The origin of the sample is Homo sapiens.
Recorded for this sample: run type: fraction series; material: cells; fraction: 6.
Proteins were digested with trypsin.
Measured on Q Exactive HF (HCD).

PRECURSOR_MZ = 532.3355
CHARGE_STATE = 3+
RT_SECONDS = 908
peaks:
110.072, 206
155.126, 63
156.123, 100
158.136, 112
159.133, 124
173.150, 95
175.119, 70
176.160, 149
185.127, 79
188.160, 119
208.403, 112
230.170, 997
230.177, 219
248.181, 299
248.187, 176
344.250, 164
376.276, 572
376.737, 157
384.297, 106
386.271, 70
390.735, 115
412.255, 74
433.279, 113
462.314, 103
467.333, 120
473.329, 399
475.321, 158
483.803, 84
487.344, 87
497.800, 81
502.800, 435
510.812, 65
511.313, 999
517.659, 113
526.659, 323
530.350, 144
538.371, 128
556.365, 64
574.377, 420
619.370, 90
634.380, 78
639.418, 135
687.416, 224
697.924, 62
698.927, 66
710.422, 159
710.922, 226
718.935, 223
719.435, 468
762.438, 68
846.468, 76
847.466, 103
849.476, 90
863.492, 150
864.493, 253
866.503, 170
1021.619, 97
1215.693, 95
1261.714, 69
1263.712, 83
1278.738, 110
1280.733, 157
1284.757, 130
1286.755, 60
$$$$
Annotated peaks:
376.276  y(1) +K[TMT6plex]
473.329  y(2) +P
574.377  y(3) +T
386.271  b(1) +[TMT6plex]-R
1021.619  b(4) +K[TMT6plex]YD
511.313  b(4)++
556.365  y(3)-H2O
502.800  b(4)-NH3++
526.659  prec-NH3+++
230.170  tag ion
Suggested sequence: [TMT6plex]-RK[TMT6plex]YDTPK[TMT6plex]
Match probability: 98%
Lower-ranked matches: -
PTMs: a TMT 6/10/11-plex tag on the N-terminus, a TMT 6/10/11-plex tag on K2 and a TMT 6/10/11-plex tag on K7; Theoretical neutral mass: 1593.9811 Da; Error: +2.2 ppm; Bonds covered: 4 of 6; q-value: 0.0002; Observed mass: 1593.985 Da; Residues whose order the peaks leave open: K2-D4